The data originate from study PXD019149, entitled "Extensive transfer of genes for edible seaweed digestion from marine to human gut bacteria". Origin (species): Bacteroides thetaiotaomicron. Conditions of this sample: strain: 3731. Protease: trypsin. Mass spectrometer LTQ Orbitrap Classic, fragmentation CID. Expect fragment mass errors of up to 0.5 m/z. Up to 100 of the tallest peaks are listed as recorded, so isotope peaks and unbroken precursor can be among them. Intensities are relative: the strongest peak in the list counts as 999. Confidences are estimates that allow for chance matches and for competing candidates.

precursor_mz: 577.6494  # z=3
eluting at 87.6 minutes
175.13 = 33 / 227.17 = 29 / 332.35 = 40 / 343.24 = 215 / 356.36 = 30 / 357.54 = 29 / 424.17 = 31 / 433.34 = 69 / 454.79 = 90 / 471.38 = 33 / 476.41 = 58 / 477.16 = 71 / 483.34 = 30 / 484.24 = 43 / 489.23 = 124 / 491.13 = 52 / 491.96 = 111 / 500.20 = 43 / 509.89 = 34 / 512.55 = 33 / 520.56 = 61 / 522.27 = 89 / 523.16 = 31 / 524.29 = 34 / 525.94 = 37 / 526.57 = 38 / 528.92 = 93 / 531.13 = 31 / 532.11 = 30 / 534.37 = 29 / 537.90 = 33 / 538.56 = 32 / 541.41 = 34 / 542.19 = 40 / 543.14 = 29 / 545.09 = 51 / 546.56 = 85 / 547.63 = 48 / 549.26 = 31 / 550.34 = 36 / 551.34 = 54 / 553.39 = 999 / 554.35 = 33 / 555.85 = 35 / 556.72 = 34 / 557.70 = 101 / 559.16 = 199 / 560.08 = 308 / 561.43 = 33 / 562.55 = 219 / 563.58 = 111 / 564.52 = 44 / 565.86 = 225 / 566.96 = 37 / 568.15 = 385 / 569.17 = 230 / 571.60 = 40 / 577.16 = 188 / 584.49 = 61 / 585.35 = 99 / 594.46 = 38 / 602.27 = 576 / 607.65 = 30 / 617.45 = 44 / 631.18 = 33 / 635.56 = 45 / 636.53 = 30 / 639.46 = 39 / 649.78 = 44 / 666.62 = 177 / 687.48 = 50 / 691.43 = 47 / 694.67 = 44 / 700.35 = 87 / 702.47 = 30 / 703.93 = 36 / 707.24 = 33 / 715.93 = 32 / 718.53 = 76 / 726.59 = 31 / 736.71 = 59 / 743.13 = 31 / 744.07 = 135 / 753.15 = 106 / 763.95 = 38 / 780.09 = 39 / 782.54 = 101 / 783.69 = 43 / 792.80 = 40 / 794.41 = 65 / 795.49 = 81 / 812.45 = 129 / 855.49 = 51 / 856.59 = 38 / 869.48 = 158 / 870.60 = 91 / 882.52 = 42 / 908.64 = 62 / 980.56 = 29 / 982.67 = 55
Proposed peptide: IIEVAINEMTAITGQK (probable, 90%)
Calculated mass: 1729.9284 Da | Precursor error: -1.2 ppm | Intensity explained: 9% | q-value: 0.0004 | Source protein: Large ribosomal subunit protein uL5 (rplE, Q8A488) | Observed mass: 1729.926 Da | Residues whose order the peaks leave open: V4-I6, N7-E8, A11-K16
Annotation: y6 at 617.45, y7 +T at 718.53, y14^2 at 753.15, b2 +II at 227.17, b3 +E at 356.36, b6 +VAI at 639.46, b8 +NE at 882.52, b10^2 +MT at 557.70, y14-H2O^2 at 744.07, y5 or y10^2 at 546.56, b13^2 or y7-H2O at 700.35